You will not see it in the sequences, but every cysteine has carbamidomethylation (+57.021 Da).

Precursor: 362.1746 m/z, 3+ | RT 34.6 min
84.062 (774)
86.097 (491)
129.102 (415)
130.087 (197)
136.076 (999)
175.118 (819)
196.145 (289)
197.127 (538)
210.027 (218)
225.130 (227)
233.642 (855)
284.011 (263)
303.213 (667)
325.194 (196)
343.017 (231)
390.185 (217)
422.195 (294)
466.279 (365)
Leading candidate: QLM[Oxidation]DDYKR
How sure: 95%
Could also be: none in contention
Modified residues: oxidation on M3 | Formula: C45H73N13O16S | Intensity explained: 61% | Backbone bonds with an ion: 4 of 7 | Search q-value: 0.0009 | Source protein: UTP--glucose-1-phosphate uridylyltransferase (galU, A0A0H2ZMV4) | Residues: 148-155 | Organism: Streptococcus pneumoniae | Order taken from the database: Q1-L2, M3-D5
Matched peaks: imm(Y) 136.076, y3^2 233.642, y1 175.118, y2 303.213, imm(L/I) 86.097, y3 466.279, y6^2 422.195, y3-NH3^2 225.130, y6-CH4SO^2 390.185

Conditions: The study's record names Streptococcus pneumoniae TIGR4 and Streptococcus pneumoniae D39. The sample: strain: D39; genotype: wild type; material: cell lysate; extract: size-exclusion fractions 4-5, >10 kDa, SDS-PAGE band. Proteins were proteolysed with trypsin. Data were collected on Q Exactive HF.